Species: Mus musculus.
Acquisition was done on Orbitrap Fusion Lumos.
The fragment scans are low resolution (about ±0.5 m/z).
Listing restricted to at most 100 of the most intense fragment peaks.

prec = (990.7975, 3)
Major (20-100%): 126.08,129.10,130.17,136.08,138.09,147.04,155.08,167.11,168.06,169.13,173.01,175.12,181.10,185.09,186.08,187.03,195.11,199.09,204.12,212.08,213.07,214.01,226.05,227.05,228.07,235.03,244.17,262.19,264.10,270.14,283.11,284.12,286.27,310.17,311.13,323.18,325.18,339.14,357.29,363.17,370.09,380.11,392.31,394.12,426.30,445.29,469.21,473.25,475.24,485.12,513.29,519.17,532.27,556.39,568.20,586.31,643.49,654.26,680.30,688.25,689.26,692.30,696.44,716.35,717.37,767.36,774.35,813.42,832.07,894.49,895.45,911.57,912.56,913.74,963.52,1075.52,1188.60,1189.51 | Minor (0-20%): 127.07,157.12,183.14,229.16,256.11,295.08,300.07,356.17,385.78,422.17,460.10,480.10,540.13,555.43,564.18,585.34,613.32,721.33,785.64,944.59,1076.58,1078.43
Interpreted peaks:
- 147.04: y_1 +K
- 310.17: y_2 +Y
- 473.25: y_3 +Y
- 586.31: y_4 +I
- 894.49: y_7 +PPN
- 1189.51: y_9 +QS(+79.97)
- 692.30: y_11^2 +PP
- 187.03: b_2 +VS
- 244.17: b_3 +G
- 716.35: b_7
- 813.42: b_8 +P
- 912.56: b_9 +V
- 1075.52: b_10 +Y
- 129.10: y_1-18
- 963.52: y_8-98
- 169.13: b_2-18
- 1188.60: b_11 or y_10-98
- 136.08: Imm-Y
- 717.37: b_7 iso1
- 895.45: y_7 iso1
- 913.74: b_9 iso1
- 1076.58: b_10 iso1
What it could be:
- VSGDYGHPVYIVQDGPPQS(+79.97)PPNIYYK - 0.99
Calculated monoisotopic mass: 2969.3637 Da | Error: +2.3 ppm | Matched intensity: 29% | Protein's organism: Mus musculus | Precursor neutral mass: 2969.371 Da